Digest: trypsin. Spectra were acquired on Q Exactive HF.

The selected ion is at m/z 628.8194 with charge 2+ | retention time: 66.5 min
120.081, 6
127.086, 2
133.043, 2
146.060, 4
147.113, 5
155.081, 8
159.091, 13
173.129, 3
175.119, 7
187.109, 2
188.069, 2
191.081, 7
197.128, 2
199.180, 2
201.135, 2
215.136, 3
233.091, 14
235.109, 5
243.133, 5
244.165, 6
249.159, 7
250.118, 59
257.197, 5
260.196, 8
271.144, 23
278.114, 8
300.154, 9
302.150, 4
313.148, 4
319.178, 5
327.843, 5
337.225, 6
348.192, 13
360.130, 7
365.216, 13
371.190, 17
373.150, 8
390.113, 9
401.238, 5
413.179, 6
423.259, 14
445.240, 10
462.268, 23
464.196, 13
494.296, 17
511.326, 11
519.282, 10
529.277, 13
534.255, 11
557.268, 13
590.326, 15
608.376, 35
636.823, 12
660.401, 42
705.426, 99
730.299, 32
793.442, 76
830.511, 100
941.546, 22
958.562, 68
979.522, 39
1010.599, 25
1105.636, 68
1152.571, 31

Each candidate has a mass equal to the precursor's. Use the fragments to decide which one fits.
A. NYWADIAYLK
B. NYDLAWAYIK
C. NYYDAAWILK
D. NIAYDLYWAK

The answer is NYWADIAYLK, option A.

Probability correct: 99%
Ion assignments:
147.113 y1
260.196 y2
423.259 y3
494.296 y4
793.442 y7
979.522 y8
278.114 b2
464.196 b3
250.118 a2
300.154 int(ADI)
348.192 int(IAY)
371.190 int(ADIA)
373.150 int(WAD)
159.091 immonium W